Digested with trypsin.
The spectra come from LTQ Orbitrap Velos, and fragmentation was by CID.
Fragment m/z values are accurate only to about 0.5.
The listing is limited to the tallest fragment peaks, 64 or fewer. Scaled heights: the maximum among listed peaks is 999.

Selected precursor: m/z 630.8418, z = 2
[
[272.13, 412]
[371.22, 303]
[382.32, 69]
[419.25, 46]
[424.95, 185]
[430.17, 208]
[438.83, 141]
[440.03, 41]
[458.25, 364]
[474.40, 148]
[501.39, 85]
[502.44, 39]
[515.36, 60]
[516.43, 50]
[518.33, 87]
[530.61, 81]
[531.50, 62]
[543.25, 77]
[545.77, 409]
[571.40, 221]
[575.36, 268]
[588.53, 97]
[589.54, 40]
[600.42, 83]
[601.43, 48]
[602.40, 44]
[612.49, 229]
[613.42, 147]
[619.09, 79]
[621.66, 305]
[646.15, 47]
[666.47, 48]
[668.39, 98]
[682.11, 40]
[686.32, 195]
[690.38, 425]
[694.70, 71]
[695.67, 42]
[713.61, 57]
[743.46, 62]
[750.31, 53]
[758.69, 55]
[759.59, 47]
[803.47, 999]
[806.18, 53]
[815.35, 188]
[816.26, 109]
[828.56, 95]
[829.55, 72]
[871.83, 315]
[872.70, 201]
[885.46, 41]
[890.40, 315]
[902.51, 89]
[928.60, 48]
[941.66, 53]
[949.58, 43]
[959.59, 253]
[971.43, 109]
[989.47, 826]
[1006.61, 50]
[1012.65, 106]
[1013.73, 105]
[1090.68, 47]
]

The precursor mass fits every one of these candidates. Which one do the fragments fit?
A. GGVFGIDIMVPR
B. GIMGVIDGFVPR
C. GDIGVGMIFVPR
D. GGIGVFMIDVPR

The answer is B, GIMGVIDGFVPR.

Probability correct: 0.99
What each peak is:
- 272.13: y2
- 371.22: y3
- 430.17: a5
- 458.25: b5
- 501.39: y4-NH3
- 518.33: y4
- 545.77: y10^2+
- 571.40: b6
- 575.36: y5
- 621.66: parent-H2O^2+
- 668.39: b7-H2O
- 686.32: b7
- 690.38: y6
- 743.46: b8
- 803.47: y7
- 885.46: y8-NH3
- 890.40: b9
- 902.51: y8
- 941.66: y9-H2O
- 959.59: y9
- 971.43: b10-H2O
- 989.47: b10
- 1090.68: y10